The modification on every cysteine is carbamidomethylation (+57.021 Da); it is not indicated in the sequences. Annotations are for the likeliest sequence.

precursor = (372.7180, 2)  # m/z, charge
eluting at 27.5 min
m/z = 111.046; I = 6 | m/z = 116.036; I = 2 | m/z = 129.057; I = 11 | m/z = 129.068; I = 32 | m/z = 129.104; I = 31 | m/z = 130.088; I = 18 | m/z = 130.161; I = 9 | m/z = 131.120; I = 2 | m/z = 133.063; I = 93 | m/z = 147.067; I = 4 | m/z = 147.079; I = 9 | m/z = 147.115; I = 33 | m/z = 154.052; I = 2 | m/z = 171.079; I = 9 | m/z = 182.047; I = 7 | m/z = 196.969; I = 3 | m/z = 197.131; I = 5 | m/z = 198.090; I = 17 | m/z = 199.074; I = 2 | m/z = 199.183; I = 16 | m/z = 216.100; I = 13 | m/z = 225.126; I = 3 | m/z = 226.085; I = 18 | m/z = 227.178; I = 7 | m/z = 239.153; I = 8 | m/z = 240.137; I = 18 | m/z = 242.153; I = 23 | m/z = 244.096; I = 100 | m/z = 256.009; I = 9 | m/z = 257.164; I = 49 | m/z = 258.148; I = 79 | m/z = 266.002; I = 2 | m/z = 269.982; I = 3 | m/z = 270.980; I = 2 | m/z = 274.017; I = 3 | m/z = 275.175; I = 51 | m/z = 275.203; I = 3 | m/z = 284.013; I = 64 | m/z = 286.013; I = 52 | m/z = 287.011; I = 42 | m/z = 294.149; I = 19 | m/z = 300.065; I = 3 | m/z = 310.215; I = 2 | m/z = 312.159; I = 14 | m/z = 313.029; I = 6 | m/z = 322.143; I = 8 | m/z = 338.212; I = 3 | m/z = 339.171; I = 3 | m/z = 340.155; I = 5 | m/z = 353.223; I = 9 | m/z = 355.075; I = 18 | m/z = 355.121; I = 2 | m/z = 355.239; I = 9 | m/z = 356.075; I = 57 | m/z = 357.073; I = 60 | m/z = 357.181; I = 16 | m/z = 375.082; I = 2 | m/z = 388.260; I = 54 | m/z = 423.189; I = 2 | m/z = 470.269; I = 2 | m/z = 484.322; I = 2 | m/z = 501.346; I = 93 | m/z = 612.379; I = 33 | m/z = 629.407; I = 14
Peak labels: 147.115 -> y1, 275.175 -> y2, 388.260 -> y3, 501.346 -> y4, 629.407 -> y5, 244.096 -> b2, 357.181 -> b3, 470.269 -> b4, 129.104 -> y1-H2O, 130.088 -> y1-NH3, 257.164 -> y2-H2O, 258.148 -> y2-NH3, 484.322 -> y4-NH3, 612.379 -> y5-NH3, 226.085 -> b2-H2O, 339.171 -> b3-H2O, 340.155 -> b3-NH3, 216.100 -> a2, 199.183 -> int(LI-CO), 227.178 -> int(LI), 242.153 -> int(QL), 355.239 -> int(QLI)
Best candidate: N[Deamidated]QLIQK
Confidence in the match: 70%
Next best: N[Deamidated]QLLQK, 25%
The I/L forms fit the peaks equally well.
Measured neutral mass: 743.421 Da

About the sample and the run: The material is from Homo sapiens. These are HCD spectra.